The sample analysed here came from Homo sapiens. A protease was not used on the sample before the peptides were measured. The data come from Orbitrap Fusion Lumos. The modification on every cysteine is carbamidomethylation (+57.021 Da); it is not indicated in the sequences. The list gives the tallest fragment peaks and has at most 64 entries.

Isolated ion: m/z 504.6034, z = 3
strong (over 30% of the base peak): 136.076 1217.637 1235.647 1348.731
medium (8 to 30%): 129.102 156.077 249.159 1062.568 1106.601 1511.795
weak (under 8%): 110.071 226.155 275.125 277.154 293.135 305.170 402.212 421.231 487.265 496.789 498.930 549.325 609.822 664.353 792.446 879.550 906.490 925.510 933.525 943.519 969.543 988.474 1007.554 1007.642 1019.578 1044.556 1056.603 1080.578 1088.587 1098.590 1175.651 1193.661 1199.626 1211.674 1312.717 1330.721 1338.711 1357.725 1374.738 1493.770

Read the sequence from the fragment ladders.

The precursor appears at m/z 504.6034 with charge 3+; its neutral mass is 1510.788 Da.

y ladder as read from the C-terminus, with water plus a proton (19.018) as the base:
y1 156.077: +137.059 = H
y2 293.135: +137.058 = H
y3 421.231: +128.096 = K
y4 549.325: +128.094 = K
y5 664.353: +115.028 = D
y6 792.446: +128.093 = K
y7 906.490: +114.044 = N
y8 1019.578: +113.088 = L/I
y9 1106.601: +87.023 = S
y10 1235.647: +129.046 = E
y11 1348.731: +113.084 = L/I
MH+ minus the last y ion: 163.06 = Y

The peptide YLESLNKDKKHH is the match, with a theoretical mass of 1510.789 Da. Note that the steps do not separate L from I.

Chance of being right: 99%
Peak assignments:
- y1+, 156.077
- y2+, 293.135
- y3+, 421.231
- y4+, 549.325
- y5+, 664.353
- y6+, 792.446
- y7+, 906.490
- y8+, 1019.578
- y9+, 1106.601
- y10+, 1235.647
- y11+, 1348.731
- b2+, 277.154
- y2-H2O+, 275.125
- y9-H2O+, 1088.587
- y10-H2O+, 1217.637
- y11-H2O+, 1330.721
- b11-H2O+, 1338.711
- a2+, 249.159
- p-NH3+++, 498.930
- p+, 1511.795
- H immonium, 110.071
- Y immonium, 136.076